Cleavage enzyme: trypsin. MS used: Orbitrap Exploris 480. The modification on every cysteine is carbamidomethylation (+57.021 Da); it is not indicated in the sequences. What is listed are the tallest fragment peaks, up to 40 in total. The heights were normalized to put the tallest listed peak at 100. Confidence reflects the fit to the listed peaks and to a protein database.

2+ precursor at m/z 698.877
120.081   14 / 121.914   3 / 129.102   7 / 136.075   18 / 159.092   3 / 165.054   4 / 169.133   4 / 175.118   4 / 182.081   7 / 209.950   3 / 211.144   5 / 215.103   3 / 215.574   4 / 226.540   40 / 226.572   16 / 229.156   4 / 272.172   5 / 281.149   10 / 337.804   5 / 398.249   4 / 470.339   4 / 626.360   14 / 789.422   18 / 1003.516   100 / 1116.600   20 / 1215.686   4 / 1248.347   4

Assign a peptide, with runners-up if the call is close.
#1 RLQLDYVDIVY (0.99)

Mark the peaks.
{"Y immonium": 136.075, "y1": 182.081, "internal VD": 215.103, "y2": 281.149, "b3": 398.249, "b5": 626.360, "b6": 789.422, "b8": 1003.516, "b9": 1116.600}

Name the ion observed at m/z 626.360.
The peak at m/z 626.360 is the ion b5, which here means the first 5 residues (RLQLD), charge 1+.

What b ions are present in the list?
b3, b5, b6, b8 and b9.

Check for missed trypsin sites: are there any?
Yes; the enzyme missed 1, after R1.

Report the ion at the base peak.
The peak at m/z 1003.516 belongs to b8, i.e. the first 8 residues (RLQLDYVD), charge 1+.